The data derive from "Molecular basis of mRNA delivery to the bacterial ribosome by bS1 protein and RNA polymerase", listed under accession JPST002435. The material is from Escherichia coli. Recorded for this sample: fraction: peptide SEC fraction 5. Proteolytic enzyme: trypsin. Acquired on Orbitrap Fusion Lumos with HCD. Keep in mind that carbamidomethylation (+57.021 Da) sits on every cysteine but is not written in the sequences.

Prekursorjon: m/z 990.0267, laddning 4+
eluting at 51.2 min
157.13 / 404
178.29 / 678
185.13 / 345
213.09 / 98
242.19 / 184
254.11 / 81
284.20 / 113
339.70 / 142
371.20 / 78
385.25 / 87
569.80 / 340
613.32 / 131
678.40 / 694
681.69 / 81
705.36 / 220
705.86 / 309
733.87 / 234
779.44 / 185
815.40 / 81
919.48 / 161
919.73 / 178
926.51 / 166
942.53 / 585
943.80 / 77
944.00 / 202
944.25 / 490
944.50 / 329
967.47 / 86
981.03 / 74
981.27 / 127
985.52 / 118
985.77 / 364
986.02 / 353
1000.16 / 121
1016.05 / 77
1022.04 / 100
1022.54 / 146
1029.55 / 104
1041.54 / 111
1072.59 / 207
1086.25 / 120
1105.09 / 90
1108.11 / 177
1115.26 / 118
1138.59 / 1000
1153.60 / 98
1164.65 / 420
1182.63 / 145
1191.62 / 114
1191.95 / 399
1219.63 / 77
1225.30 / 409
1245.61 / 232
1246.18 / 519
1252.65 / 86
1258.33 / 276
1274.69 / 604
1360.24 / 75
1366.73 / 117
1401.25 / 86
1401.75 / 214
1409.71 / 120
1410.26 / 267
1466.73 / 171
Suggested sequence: AIVTNDSGLMHVAAALNRPLVALYGPSSPDFTPPLSHK, 99%
PTMs: none
Chemical formula: C178H282N48O52S
Calculated mass: 3956.0618 Da
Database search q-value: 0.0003
Protein: Lipopolysaccharide heptosyltransferase 2 (waaF, P37692)
Location: 264-301
Taxon: Escherichia coli
Observed mass: 3956.078 Da
Order taken from the database: A1-I2, G8-L9, M10-V12, A13-V21, P26-S27, P33-L35, H37-K38
Explained peaks: {"y10": 1138.59, "y6": 678.40, "b25++": 1274.69, "b24++": 1246.18, "y36++++ M+1": 944.25, "b23++": 1164.65, "b36+++": 1225.30, "a2": 157.13, "y34+++ M+1": 1191.95, "prec-NH3++++": 985.77, "prec-NH3++++ M+1": 986.02, "b2": 185.13, "y10++": 569.80, "y36++++ M+2": 944.50, "y13++ M+1": 705.86, "y36+++": 1258.33, "b28++": 1410.26, "y14++": 733.87, "y13++": 705.36, "b28-NH3++": 1401.75, "b21++": 1072.59, "y36++++": 944.00, "y7": 779.44, "b22++": 1108.11, "y14": 1466.73, "y8": 926.51, "y6++": 339.70, "y11++": 613.32, "y31+++": 1086.25, "y13": 1409.71, "prec-H2O++++": 985.52, "y32+++": 1115.26, "b27++": 1366.73, "y34+++": 1191.62, "b3": 284.20, "y9": 1041.54, "y29+++": 1029.55, "internal-PD": 213.09, "y33+++": 1153.60, "b4": 385.25, "b28-H2O++": 1401.25, "y15++": 815.40, "y3": 371.20, "y26++": 1360.24}